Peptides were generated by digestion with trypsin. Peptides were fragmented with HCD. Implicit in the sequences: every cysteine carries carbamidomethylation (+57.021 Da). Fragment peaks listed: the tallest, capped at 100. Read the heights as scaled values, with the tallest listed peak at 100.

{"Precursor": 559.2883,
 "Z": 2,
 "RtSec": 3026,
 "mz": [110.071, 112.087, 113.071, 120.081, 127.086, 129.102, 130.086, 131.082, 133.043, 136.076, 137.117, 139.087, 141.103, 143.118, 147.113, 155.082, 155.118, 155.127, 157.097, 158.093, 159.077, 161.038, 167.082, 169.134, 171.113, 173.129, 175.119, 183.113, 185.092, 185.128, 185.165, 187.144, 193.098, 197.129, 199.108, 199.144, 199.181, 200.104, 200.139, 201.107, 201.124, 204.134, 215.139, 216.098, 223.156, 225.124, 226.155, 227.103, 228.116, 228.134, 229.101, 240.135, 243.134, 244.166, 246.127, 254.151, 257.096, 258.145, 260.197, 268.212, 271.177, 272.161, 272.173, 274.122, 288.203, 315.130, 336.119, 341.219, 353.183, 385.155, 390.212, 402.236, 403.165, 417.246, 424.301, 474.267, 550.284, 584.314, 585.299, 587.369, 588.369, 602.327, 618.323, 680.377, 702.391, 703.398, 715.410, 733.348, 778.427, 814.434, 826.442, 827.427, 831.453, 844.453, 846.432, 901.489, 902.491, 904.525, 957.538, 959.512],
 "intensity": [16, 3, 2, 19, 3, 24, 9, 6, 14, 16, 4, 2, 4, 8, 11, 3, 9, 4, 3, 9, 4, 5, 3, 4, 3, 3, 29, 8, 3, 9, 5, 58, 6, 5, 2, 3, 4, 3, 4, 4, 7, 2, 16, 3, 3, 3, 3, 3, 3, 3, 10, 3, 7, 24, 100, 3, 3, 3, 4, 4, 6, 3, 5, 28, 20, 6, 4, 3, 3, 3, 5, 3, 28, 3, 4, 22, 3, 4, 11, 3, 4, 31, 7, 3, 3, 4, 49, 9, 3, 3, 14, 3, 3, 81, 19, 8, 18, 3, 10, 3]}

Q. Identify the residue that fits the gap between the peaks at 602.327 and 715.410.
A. A gap of 113.083 fits leucine or isoleucine (L/I), residue mass 113.084.

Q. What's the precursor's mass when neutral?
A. From (m/z − 1.00728) × 2 we get 1116.562 Da.

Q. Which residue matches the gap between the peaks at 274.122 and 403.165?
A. The gap equals 129.043 and corresponds to glutamate (E), which has a residue mass of 129.043.

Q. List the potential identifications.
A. CLELQGELR, confident, 99%

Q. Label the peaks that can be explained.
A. 112.087 [imm R-NH3]; 133.043 [a1]; 158.093 [y1-NH3]; 175.119 [y1]; 215.139 [LE-CO internal]; 225.124 [LE-H2O internal]; 243.134 [LE internal]; 246.127 [a2]; 271.177 [y2-NH3]; 274.122 [b2]; 288.203 [y2]; 315.130 [QGE internal]; 385.155 [b3-H2O]; 403.165 [b3]; 417.246 [y3]; 474.267 [y4]; 550.284 [parent-H2O^2+]; 584.314 [y5-H2O]; 585.299 [y5-NH3]; 602.327 [y5]; 715.410 [y6]; 826.442 [y7-H2O]; 827.427 [y7-NH3]; 844.453 [y7]; 957.538 [y8]

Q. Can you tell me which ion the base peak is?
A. The peak at m/z 246.127 is the ion a2, which here means the first 2 residues (CL), charge 1+, minus CO.

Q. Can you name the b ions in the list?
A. b2 and b3.

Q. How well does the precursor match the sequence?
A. Using the theoretical m/z of 559.2871, one obtains an error of +2.1 ppm.